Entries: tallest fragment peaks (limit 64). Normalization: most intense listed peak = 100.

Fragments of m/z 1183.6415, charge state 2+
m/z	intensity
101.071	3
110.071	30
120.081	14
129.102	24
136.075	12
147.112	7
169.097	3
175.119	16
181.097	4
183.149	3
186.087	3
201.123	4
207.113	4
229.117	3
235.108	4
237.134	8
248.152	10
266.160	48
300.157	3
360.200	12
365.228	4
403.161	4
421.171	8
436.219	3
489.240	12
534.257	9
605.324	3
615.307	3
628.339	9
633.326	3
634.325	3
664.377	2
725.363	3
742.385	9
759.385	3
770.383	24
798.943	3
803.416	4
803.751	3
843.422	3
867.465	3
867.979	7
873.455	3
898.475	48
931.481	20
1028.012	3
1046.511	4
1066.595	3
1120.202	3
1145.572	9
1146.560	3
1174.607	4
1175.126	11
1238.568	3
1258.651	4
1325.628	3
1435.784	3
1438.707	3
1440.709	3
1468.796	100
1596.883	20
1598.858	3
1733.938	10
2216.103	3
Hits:
1. SFGELVHKPLLVDLTVEEGQR | confident
PTMs: none
Formula: C106H172N28O33
Calculated mass: 2365.2642 Da
Intensity explained: 78%
Cleavages seen: 13 of 20
From protein: Mitogen-activated protein kinase kinase kinase kinase 4 (MAP4K4, O95819)
Species: Homo sapiens
Neutral mass: 2365.268 Da
What each peak is:
101.071 immonium Q
110.071 immonium H
120.081 immonium F
175.119 y1
186.087 int GQ
201.123 int TV
207.113 a2
229.117 int DL
235.108 b2
237.134 int VH
266.160 int HK
300.157 int GEL
360.200 y3
365.228 int VHK
403.161 b4-H2O
421.171 b4
489.240 y4
534.257 b5
605.324 a6
615.307 b6-H2O
633.326 b6
742.385 a7
770.383 b7
798.943 y14 2+
867.465 y15 2+
898.475 b8
931.481 y8
1046.511 y9
1066.595 y19 2+
1145.572 y10
1175.126 prec-NH3 2+
1258.651 y11
1435.784 b13
1468.796 y13
1596.883 y14
1733.938 y15

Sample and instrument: The sample derives from Homo sapiens. Sample details: run type: fraction series; strain: MHCC97H; material: cells; health: hepatocellular carcinoma; method: Q Exactive, data-dependent LC-MS/MS. Fragmentation technique: HCD.